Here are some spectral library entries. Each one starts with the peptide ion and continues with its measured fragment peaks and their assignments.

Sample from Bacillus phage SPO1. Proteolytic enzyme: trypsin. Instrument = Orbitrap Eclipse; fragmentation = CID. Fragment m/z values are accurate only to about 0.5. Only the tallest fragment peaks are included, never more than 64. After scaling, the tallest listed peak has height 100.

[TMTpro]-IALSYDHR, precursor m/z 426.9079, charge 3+
1. 136.09; 6%
2. 156.55; 7%
3. 175.08; 6% <y(1)+>
4. 223.08; 6%
5. 265.12; 4%
6. 286.88; 3%
7. 295.89; 20% <y(4)++>
8. 301.66; 5%
9. 305.17; 4%
10. 312.21; 56% <y(2)+>
11. 313.24; 5%
12. 322.26; 10%
13. 323.59; 6%
14. 330.07; 6%
15. 331.05; 4%
16. 336.06; 7%
17. 336.86; 3%
18. 337.62; 4%
19. 339.23; 60% <y(5)++>
20. 345.33; 14% <b(4)++>
21. 355.03; 3%
22. 365.02; 3%
23. 365.99; 3%
24. 367.16; 5%
25. 373.87; 4%
26. 382.99; 4%
27. 386.01; 4%
28. 386.66; 5%
29. 388.15; 3%
30. 391.01; 3%
31. 395.37; 21% <y(6)++>
32. 396.25; 3%
33. 401.13; 5%
34. 403.99; 6%
35. 406.23; 5%
36. 409.02; 19% <y(3)-H2O+>
37. 410.11; 100%
38. 411.20; 5%
39. 412.33; 17%
40. 415.04; 12%
41. 418.01; 41% <b(1)+>
42. 419.40; 3%
43. 420.91; 44% <precursor-H2O+++>
44. 451.15; 13%
45. 475.20; 4%
46. 488.16; 3%
47. 489.15; 80% <b(2)+>
48. 489.88; 6%
49. 490.34; 7%
50. 517.10; 3%
51. 532.35; 4%
52. 550.18; 3%
53. 552.71; 7%
54. 559.68; 6%
55. 561.68; 15%
56. 590.02; 31% <y(4)+>
57. 591.12; 8% <y(4)+ iso1>
58. 602.21; 54% <b(3)+>
59. 603.26; 8% <b(3)+ iso1>
60. 617.13; 4%
61. 671.12; 14%
62. 677.05; 52% <y(5)+>
63. 678.22; 11% <y(5)+ iso1>
64. 689.28; 20% <b(4)+>
Confidence: 95%

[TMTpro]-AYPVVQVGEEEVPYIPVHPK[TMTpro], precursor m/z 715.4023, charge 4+
1. 328.06; 7%
2. 371.04; 3%
3. 388.12; 85%
4. 389.09; 6%
5. 399.08; 6%
6. 419.15; 4%
7. 427.10; 3%
8. 441.44; 8% <y(5)++>
9. 451.12; 12% <y(1)+>
10. 484.06; 4%
11. 486.04; 5%
12. 503.08; 100%
13. 530.95; 3%
14. 531.57; 6%
15. 548.04; 4%
16. 555.12; 3%
17. 557.99; 3%
18. 564.37; 4%
19. 600.06; 4%
20. 600.67; 6%
21. 601.70; 5%
22. 615.89; 3%
23. 624.16; 4%
24. 624.85; 5%
25. 626.05; 3%
26. 627.84; 63% <y(8)++>
27. 628.96; 7%
28. 632.74; 7%
29. 637.09; 3%
30. 655.01; 13%
31. 656.58; 5%
32. 658.10; 6%
33. 671.69; 3%
34. 677.34; 11% <y(9)++>
35. 678.46; 4%
36. 679.42; 5%
37. 683.70; 4%
38. 684.74; 6%
39. 685.75; 7%
40. 688.61; 8% <b(10)++>
41. 689.24; 3%
42. 693.93; 3%
43. 697.16; 15%
44. 697.97; 18%
45. 700.22; 3%
46. 700.72; 8%
47. 703.73; 7%
48. 733.35; 4%
49. 735.17; 3%
50. 741.91; 15% <y(10)++ or y(17)+++>
51. 753.13; 15% <b(11)++>
52. 754.09; 4%
53. 762.05; 6%
54. 802.87; 37% <b(12)++>
55. 803.78; 9%
56. 806.20; 5%
57. 819.03; 3%
58. 847.50; 3%
59. 877.76; 7%
60. 898.99; 3%
61. 899.98; 10% <y(13)++>
62. 955.01; 3%
63. 990.09; 3%
64. 1331.33; 6%
Confidence: 99%

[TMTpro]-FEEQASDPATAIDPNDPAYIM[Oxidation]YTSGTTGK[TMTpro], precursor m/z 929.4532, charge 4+
1. 451.08; 11% <y(1)+>
2. 508.05; 30% <y(2)+>
3. 509.02; 5% <y(2)+ iso1>
4. 569.00; 3%
5. 604.49; 4%
6. 609.16; 9% <y(3)+>
7. 640.24; 6%
8. 673.10; 3%
9. 679.20; 3%
10. 681.35; 3%
11. 682.10; 6% <a(3)+>
12. 690.50; 14%
13. 709.91; 4%
14. 716.96; 67%
15. 717.72; 62%
16. 726.15; 37% <b(11)++>
17. 767.33; 3% <y(5)+>
18. 768.30; 4%
19. 782.87; 100% <b(12)++>
20. 784.15; 4%
21. 806.56; 3%
22. 831.18; 5%
23. 838.02; 4% <b(4)+>
24. 840.55; 29% <b(13)++>
25. 841.99; 3%
26. 846.38; 3%
27. 855.17; 4%
28. 856.72; 6%
29. 862.62; 6%
30. 869.04; 16%
31. 907.97; 5%
32. 909.09; 6% <b(5)+>
33. 996.28; 5% <b(6)+>
34. 1009.60; 18% <y(16)-H2O++ or y(16)-NH3++>
35. 1018.36; 35% <y(16)++>
36. 1019.25; 28%
37. 1036.60; 9%
38. 1045.87; 3%
39. 1049.25; 4%
40. 1058.17; 9%
41. 1063.61; 10%
42. 1064.27; 12%
43. 1067.01; 24% <y(17)-H2O++>
44. 1070.07; 16%
45. 1076.14; 97% <y(17)++>
46. 1077.45; 9%
47. 1082.82; 5%
48. 1083.54; 3%
49. 1088.44; 4%
50. 1089.37; 4%
51. 1111.25; 32% <b(7)+>
52. 1112.43; 5% <b(7)+ iso1>
53. 1114.05; 3%
54. 1123.44; 12% <y(18)-H2O++>
55. 1124.16; 4%
56. 1132.47; 56% <y(18)++>
57. 1133.34; 40%
58. 1158.70; 3%
59. 1167.87; 10% <y(19)++>
60. 1168.85; 6%
61. 1225.72; 3%
62. 1302.90; 4%
63. 1303.66; 3%
64. 1680.12; 3%
Confidence: 99%